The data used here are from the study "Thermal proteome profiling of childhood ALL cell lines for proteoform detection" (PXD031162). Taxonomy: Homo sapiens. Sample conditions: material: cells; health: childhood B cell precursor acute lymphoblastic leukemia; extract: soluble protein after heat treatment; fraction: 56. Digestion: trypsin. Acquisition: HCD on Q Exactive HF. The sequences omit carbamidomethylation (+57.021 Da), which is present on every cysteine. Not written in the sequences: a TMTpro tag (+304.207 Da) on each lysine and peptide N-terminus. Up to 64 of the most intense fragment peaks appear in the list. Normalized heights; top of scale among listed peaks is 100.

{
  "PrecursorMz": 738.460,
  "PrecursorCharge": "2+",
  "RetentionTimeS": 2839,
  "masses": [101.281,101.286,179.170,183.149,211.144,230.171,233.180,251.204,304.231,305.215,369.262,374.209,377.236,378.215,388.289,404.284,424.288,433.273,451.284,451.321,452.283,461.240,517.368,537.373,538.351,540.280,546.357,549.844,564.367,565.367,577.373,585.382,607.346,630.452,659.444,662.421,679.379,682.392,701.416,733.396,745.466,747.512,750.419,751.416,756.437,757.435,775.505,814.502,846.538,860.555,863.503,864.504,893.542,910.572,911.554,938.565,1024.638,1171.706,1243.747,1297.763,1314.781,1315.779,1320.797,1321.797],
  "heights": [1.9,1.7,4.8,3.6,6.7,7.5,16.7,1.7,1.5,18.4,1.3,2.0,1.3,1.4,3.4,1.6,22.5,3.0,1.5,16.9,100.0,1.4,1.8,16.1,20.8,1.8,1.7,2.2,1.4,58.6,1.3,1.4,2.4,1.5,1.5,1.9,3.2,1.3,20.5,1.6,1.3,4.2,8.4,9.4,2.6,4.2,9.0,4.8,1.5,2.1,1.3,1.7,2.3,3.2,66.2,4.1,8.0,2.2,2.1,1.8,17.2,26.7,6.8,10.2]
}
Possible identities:
1. FIPLYSK: 99%
Molecular formula: C60[13C]14H116N10[15N]4O16; Calculated mass: 1474.9045 Da; Intensity explained: 69%; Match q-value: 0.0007; Protein match: Ubiquitin carboxyl-terminal hydrolase 10 (USP10, Q14694); Residues: 445-451; Protein's organism: Homo sapiens; Neutral mass: 1474.905 Da
Peak identities: 183.149 (internal-IP-CO), 211.144 (internal-IP), 305.215 (whole tag), 374.209 (internal-PLY), 424.288 (a(1)), 451.321 (y(1)), 452.283 (b(1)), 461.240 (internal-PLYS), 537.373 (a(2)), 538.351 (y(2)), 565.367 (b(2)), 662.421 (b(3)), 701.416 (y(3)), 747.512 (a(4)), 775.505 (b(4)), 814.502 (y(4)), 893.542 (y(5)-H2O), 910.572 (a(5)), 911.554 (y(5)), 938.565 (b(5)), 1024.638 (y(6))